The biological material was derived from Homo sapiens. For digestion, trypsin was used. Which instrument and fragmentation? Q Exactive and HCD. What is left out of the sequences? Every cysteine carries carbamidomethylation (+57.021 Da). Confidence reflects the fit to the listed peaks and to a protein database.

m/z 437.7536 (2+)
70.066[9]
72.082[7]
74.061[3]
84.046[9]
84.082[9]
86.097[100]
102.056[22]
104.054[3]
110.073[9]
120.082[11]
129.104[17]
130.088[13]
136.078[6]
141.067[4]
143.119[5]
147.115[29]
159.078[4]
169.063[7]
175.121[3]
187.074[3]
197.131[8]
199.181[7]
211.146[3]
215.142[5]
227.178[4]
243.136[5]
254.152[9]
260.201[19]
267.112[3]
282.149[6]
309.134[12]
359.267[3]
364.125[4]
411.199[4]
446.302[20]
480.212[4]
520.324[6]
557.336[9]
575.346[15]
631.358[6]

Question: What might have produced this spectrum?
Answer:
1. EGLESVLK 99%

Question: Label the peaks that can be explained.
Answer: 72.082 is imm(V), 84.046 is imm(E-H2O), 84.082 is imm(K-NH3), 86.097 is imm(L/I), 102.056 is a1, 129.104 is y1-H2O, 130.088 is y1-NH3, 147.115 is y1, 159.078 is a2, 169.063 is b2-H2O, 187.074 is b2, 215.142 is y4-NH3²⁺, 243.136 is int LE, 260.201 is y2, 282.149 is b3-H2O, 359.267 is y3, 446.302 is y4, 557.336 is y5-H2O, 575.346 is y5

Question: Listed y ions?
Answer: y1, y2, y3, y4 and y5.